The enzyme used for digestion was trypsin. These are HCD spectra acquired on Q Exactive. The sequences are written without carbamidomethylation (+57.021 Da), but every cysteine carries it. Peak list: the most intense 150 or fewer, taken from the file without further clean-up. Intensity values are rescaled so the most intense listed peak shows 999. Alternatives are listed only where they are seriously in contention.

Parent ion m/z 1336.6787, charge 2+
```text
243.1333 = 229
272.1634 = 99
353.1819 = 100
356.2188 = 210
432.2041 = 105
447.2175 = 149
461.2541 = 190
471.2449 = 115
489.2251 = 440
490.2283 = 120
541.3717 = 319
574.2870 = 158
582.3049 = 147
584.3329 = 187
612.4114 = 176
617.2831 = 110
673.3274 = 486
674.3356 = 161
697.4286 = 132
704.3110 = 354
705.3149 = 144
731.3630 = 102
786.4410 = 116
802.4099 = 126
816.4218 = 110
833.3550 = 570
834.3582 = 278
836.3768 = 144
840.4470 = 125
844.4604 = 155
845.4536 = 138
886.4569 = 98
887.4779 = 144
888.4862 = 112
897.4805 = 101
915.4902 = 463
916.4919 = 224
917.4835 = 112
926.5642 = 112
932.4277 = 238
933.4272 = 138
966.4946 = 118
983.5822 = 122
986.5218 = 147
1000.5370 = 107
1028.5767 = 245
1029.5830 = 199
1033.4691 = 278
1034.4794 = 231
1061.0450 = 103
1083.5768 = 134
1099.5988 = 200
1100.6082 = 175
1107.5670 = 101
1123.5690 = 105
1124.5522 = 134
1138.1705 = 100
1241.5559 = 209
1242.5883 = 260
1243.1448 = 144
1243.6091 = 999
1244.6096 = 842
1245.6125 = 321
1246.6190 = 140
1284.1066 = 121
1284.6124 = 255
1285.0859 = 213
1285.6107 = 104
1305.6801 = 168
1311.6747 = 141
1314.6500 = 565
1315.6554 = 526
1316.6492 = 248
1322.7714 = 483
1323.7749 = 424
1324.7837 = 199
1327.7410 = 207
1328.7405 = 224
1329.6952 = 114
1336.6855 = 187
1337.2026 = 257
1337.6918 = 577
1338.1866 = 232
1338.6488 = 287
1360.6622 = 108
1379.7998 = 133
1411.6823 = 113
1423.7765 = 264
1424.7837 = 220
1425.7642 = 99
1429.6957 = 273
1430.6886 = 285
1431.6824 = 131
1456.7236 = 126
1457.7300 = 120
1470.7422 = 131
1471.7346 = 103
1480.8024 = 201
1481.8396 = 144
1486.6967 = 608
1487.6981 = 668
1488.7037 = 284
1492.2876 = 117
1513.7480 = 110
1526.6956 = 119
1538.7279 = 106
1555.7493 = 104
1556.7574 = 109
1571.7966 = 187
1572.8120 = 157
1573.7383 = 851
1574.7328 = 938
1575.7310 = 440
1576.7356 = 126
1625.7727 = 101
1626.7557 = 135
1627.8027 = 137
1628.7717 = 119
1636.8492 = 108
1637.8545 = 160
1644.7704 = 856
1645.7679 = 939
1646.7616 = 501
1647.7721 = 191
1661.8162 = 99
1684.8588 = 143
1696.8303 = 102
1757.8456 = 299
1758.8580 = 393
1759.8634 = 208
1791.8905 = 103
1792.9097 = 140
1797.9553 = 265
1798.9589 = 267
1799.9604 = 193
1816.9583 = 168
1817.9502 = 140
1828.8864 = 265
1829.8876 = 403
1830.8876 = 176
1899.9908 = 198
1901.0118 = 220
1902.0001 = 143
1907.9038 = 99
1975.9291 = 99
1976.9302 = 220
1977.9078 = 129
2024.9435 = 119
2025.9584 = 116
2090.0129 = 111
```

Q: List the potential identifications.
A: LELVELM(ox)ALASGDAPLTVESQGPCR - fairly confident, 90%

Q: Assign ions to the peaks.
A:
243.1333	b2
272.1634	LAS internal
356.2188	b3
432.2041	y3
471.2449	ELVE internal
489.2251	y4
490.2283	y4+i
584.3329	b5
617.2831	y5
704.3110	y6
705.3149	y6+i
833.3550	y7
834.3582	y7+i
844.4604	b7
897.4805	b8-H2O
915.4902	b8
916.4919	b8+i
932.4277	y8
933.4272	y8+i
1028.5767	b9
1029.5830	b9+i
1033.4691	y9
1034.4794	y9+i
1099.5988	b10
1100.6082	b10+i
1243.6091	y11
1244.6096	y11+i
1245.6125	y11+2i
1246.6190	y11+3i
1314.6500	y12
1315.6554	y12+i
1316.6492	y12+2i
1411.6823	y13-H2O
1429.6957	y13
1430.6886	y13+i
1431.6824	y13+2i
1486.6967	y14
1487.6981	y14+i
1488.7037	y14+2i
1555.7493	y15-H2O
1556.7574	y15-H2O+i
1573.7383	y15
1574.7328	y15+i
1575.7310	y15+2i
1576.7356	y15+3i
1626.7557	y16-H2O
1644.7704	y16
1645.7679	y16+i
1646.7616	y16+2i
1647.7721	y16+3i
1757.8456	y17
1758.8580	y17+i
1759.8634	y17+2i
1828.8864	y18
1829.8876	y18+i
1830.8876	y18+2i
1975.9291	y19
1976.9302	y19+i

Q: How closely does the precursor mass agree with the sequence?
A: The deviation from the calculated m/z of 1336.6671 is +8.7 ppm.